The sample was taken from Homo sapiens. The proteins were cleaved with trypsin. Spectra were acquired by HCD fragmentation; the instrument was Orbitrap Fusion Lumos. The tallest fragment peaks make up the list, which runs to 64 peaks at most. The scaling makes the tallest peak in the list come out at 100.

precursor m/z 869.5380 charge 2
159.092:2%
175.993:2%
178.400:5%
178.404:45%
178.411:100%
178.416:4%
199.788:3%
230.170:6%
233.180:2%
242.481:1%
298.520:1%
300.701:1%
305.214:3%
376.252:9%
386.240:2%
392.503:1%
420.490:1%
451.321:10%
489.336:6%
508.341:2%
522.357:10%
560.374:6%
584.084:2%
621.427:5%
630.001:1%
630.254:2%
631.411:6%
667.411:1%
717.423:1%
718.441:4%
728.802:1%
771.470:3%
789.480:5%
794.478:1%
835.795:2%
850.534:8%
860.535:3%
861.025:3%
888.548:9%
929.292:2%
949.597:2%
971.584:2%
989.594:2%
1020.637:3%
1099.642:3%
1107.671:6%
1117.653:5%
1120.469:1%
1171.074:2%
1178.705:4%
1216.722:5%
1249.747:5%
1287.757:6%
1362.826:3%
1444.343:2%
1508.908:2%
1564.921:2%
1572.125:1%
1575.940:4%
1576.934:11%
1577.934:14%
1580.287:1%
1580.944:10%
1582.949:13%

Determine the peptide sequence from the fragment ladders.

The precursor's neutral mass is 1737.061 Da, given m/z 869.5380 and charge 2+.

y ions read from the C-terminal end; the starting point is water plus a proton (19.018):
y1 451.321: +432.303 = K(+304.21)
y2 522.357: +71.036 = A
y3 621.427: +99.070 = V
y5 850.534: +229.107 = tentatively Q + T, order unknown
y6 949.597: +99.063 = V
y7 1020.637: +71.040 = A
y8 1107.671: +87.034 = S
y9 1178.705: +71.034 = A
y10 1249.747: +71.042 = A
y11 1362.826: +113.079 = L/I
Gap from the last y ion to MH+: 375.24 = A with the terminal +304.21

b series, read from the N-terminus, starting from a proton (1.007):
b1 376.252: +375.245 = A with the terminal +304.21
b2 489.336: +113.084 = L/I
b3 560.374: +71.038 = A
b4 631.411: +71.037 = A
b5 718.441: +87.030 = S
b6 789.480: +71.039 = A
b7 888.548: +99.068 = V
b8 989.594: +101.046 = T
b9 1117.653: +128.059 = Q
b10 1216.722: +99.069 = V
b11 1287.757: +71.035 = A
Gap between the last b ion and the whole peptide (MH+, less water): 432.30 = K(+304.21)

Match = (+304.21)-ALAASAVTQVAK(+304.21), mass (calc.) = 1737.065 Da. The ladders do not distinguish L from I.

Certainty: confident, 99%
Labelled peaks: 305.214 = tag ion, 376.252 = b1, 451.321 = y1, 489.336 = b2, 522.357 = y2, 560.374 = b3, 621.427 = y3, 631.411 = b4, 718.441 = b5, 771.470 = b6-H2O, 789.480 = b6, 850.534 = y5, 860.535 = prec-H2O^2, 861.025 = prec-NH3^2, 888.548 = b7, 949.597 = y6, 971.584 = b8-H2O, 989.594 = b8, 1020.637 = y7, 1099.642 = b9-H2O, 1107.671 = y8, 1117.653 = b9, 1178.705 = y9, 1216.722 = b10, 1249.747 = y10, 1287.757 = b11, 1362.826 = y11